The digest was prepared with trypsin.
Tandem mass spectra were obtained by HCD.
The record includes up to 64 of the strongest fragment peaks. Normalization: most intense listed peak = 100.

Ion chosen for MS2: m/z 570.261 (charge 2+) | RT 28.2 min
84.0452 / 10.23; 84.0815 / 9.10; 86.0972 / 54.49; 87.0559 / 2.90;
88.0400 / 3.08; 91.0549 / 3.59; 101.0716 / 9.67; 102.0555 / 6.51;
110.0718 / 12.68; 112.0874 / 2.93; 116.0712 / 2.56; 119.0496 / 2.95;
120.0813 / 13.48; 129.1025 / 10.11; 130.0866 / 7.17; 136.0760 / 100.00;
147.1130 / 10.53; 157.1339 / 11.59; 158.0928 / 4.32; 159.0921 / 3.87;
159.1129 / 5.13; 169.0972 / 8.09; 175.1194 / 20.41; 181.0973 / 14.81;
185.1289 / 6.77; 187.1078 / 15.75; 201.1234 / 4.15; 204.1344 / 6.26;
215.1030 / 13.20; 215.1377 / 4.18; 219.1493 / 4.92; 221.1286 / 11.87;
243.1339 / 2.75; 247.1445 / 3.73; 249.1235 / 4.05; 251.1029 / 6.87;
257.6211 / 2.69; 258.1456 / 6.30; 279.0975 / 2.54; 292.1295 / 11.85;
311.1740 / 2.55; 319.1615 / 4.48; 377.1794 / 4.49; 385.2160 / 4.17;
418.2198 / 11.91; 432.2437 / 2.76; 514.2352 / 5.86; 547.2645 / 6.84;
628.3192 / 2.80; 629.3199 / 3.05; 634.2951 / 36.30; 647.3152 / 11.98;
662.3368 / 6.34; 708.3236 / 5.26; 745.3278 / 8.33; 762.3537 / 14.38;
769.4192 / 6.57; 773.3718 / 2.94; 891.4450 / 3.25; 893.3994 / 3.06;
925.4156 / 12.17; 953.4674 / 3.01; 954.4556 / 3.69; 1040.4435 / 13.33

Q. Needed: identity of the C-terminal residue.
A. R = arginine.

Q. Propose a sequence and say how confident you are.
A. VDYQSEGWR - high

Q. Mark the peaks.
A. y1 175.12, y3 418.22, y4 547.26, y5 634.30, y6 762.35, y7 925.42, y8 1040.44, b2 215.10, y1-NH3 158.09, y6-NH3 745.33, a2 187.11, int DY-CO 251.10, int DY 279.10, int YQ 292.13, Imm-E-H2O 84.05, Imm-D 88.04, Imm-Q 101.07, Imm-E 102.06, Imm-R-NH3 112.09, Imm-Y 136.08, Imm-W 159.09

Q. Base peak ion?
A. m/z 136.0760 is identified as Imm-Y, representing the immonium ion of tyrosine.

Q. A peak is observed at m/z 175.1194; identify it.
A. m/z 175.1194 is assigned as y1, that is, the last residue (R), charge 1+.

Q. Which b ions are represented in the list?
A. b2.